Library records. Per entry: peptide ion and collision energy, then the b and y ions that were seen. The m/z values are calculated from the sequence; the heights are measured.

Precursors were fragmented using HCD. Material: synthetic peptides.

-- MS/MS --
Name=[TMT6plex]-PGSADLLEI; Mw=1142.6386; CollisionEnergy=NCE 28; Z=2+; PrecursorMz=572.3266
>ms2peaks
132.102=7%[y1] 261.145=6%[y2] 542.314=4%[b4] 657.341=44%[b5] 770.425=100%[b6]
883.509=54%[b7] 1012.551=18%[b8]

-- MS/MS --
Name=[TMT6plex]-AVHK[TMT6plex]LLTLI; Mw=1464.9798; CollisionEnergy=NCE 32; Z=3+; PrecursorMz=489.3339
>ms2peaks
132.102=14%[y1] 245.186=21%[y2] 269.171=28%[b3²⁺] 301.207=5%[b1] 400.276=16%[b2]
447.800=81%[b4²⁺] 504.342=67%[b5²⁺] 560.884=86%[b6²⁺] 611.408=100%[b7²⁺] 667.950=16%[b8²⁺]

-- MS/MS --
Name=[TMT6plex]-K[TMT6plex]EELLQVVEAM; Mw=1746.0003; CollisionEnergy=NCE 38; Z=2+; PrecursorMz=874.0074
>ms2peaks
221.095=2%[y2] 536.344=27%[b5²⁺] 587.428=2%[b1] 600.374=100%[b6²⁺] 649.908=33%[b7²⁺]
699.442=8%[b8²⁺] 716.471=1%[b2] 763.963=6%[b9²⁺] 845.513=4%[b3] 958.597=5%[b4]
1071.681=6%[b5] 1199.740=7%[b6] 1298.808=2%[b7]

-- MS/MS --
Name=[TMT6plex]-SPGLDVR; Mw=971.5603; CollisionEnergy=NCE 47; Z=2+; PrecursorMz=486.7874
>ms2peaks
175.119=48%[y1] 274.187=100%[y2] 317.202=24%[b1] 471.276=13%[b3] 584.361=4%[b4]
656.373=2%[y6] 699.387=8%[b5]

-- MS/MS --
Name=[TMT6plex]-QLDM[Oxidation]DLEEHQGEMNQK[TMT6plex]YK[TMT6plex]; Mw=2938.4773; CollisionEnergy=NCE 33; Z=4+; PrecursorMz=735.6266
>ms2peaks
358.229=6%[b1] 376.276=9%[y1] 471.313=6%[b2] 512.831=9%[y4²⁺] 539.339=6%[y2]
569.853=9%[y5²⁺] 574.312=34%[y10³⁺] 586.340=16%[b3] 617.326=12%[y11³⁺] 635.373=12%[y6²⁺]
660.340=3%[y12³⁺] 678.819=12%[b9²⁺] 698.035=25%[y13³⁺] 699.894=9%[y7²⁺] 728.405=100%[y8²⁺]
742.848=16%[b10²⁺] 792.434=53%[y9²⁺] 848.402=31%[b5] 860.964=22%[y10²⁺] 925.485=9%[y11²⁺]
961.486=6%[b6] 990.006=6%[y12²⁺] 1090.529=6%[b7] 1219.571=12%[b8]

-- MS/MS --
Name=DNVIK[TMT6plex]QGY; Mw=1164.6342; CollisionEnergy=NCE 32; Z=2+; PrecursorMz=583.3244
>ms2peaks
182.081=24%[y1] 230.077=100%[b2] 239.103=17%[y2] 329.146=35%[b3] 367.161=4%[y3]
492.787=5%[b7²⁺] 724.419=94%[y4] 799.488=26%[b5] 837.503=76%[y5] 936.572=13%[y6]

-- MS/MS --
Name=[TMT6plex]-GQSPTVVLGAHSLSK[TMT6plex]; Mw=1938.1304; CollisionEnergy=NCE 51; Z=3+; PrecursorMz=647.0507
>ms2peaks
287.192=27%[b1] 376.276=53%[y1] 415.250=53%[b2] 436.264=2%[y6²⁺] 463.308=46%[y2]
502.282=100%[b3] 576.392=22%[y3] 599.335=4%[b4] 663.424=38%[y4] 682.380=59%[b12²⁺]
700.383=92%[b5] 782.438=4%[b14²⁺] 799.451=51%[b6] 898.520=20%[b7] 1011.604=6%[b8]
1068.625=4%[b9]

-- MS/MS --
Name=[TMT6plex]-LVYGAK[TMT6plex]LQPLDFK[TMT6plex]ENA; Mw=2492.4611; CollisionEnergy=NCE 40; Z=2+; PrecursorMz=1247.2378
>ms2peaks
343.254=100%[b1] 442.323=71%[b2] 605.386=31%[b3] 662.407=31%[b4] 666.426=12%[b8²⁺]
690.398=17%[y4] 733.445=27%[b5] 829.008=8%[b11²⁺] 837.467=51%[y5] 881.019=3%[y11²⁺]
952.494=14%[y6] 1026.580=4%[y14²⁺] 1081.171=4%[b13²⁺] 1090.703=43%[b6] 1162.631=40%[y8]
1203.786=21%[b7] 1331.845=22%[b8] 1657.009=8%[b11]

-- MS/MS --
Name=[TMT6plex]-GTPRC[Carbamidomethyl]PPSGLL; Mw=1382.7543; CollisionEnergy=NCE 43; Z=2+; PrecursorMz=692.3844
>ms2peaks
132.102=12%[y1] 245.186=8%[y2] 287.192=29%[b1] 388.239=95%[b2] 389.239=16%[y4]
401.216=13%[b5²⁺] 449.742=9%[b6²⁺] 450.242=6%[y8²⁺] 486.292=24%[y5] 498.268=6%[b7²⁺]
498.768=3%[y9²⁺] 541.784=7%[b8²⁺] 549.292=2%[y10²⁺] 570.295=19%[b9²⁺] 583.345=100%[y6]
626.837=7%[b10²⁺] 641.393=12%[b4] 743.376=6%[y7] 899.477=4%[y8] 996.530=19%[y9]
1139.583=5%[b9]

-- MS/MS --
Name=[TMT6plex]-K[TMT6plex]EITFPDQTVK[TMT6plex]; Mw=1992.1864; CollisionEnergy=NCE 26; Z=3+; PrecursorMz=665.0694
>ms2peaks
358.739=17%[b2²⁺] 376.276=33%[y1] 415.281=17%[b3²⁺] 458.769=50%[y6²⁺] 465.805=33%[b4²⁺]
475.344=17%[y2] 539.339=100%[b5²⁺] 576.392=17%[y3] 645.379=83%[b7²⁺] 704.450=33%[y4]
709.408=17%[b8²⁺] 759.932=17%[b9²⁺] 916.530=50%[y6] 1077.671=17%[b5]

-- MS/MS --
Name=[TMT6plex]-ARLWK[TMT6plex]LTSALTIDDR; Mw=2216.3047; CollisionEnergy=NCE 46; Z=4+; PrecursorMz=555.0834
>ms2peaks
175.119=80%[y1] 229.158=14%[b2²⁺] 290.146=100%[y2] 301.207=3%[b1] 371.915=1%[b5³⁺]
405.173=12%[y3] 443.292=3%[b7³⁺] 457.308=4%[b2] 472.303=10%[b8³⁺] 495.982=12%[b9³⁺]
518.257=9%[y4] 533.676=4%[b10³⁺] 557.368=4%[b5²⁺] 567.359=3%[b11³⁺] 613.911=3%[b6²⁺]
619.305=19%[y5] 643.396=3%[b13³⁺] 664.434=6%[b7²⁺] 707.950=19%[b8²⁺] 732.389=6%[y6]
743.469=13%[b9²⁺] 756.472=6%[b4] 800.011=5%[b10²⁺] 803.426=3%[y7] 890.458=3%[y8]
991.505=3%[y9]

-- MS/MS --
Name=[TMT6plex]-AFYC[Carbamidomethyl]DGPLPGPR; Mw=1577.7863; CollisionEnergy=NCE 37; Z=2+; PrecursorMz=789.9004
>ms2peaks
175.119=9%[y1] 272.172=3%[y2] 301.207=25%[b1] 329.193=3%[y3] 426.246=17%[y4]
448.276=17%[b2] 611.339=10%[b3] 636.383=4%[y6] 693.404=100%[y7] 771.370=4%[b4]
808.431=4%[y8] 886.397=41%[b5] 943.418=15%[b6] 968.462=5%[y9] 1040.471=4%[b7]
1131.525=8%[y10] 1153.555=10%[b8] 1278.594=10%[y11] 1404.682=5%[b11]

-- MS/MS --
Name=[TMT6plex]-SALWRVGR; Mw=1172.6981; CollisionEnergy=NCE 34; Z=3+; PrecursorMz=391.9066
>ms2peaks
175.119=20%[y1] 232.140=25%[y2] 317.202=15%[b1] 331.209=55%[y3] 337.198=5%[y5²⁺]
388.239=100%[b2] 393.740=5%[y6²⁺] 422.256=25%[b5²⁺] 429.259=15%[y7²⁺] 500.301=15%[b7²⁺]
501.323=85%[b3] 687.403=5%[b4]

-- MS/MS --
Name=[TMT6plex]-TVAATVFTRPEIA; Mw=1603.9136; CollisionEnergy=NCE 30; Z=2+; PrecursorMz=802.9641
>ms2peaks
203.139=6%[y2] 331.218=84%[b1] 429.234=33%[y4] 430.286=74%[b2] 501.323=70%[b3]
572.361=43%[b4] 585.336=8%[y5] 588.851=100%[b9²⁺] 673.408=26%[b5] 686.383=14%[y6]
701.898=79%[b11²⁺] 758.440=47%[b12²⁺] 772.477=48%[b6] 833.452=22%[y7] 932.520=20%[y8]
1033.568=32%[y9] 1104.605=44%[y10] 1175.642=52%[y11] 1274.710=30%[y12]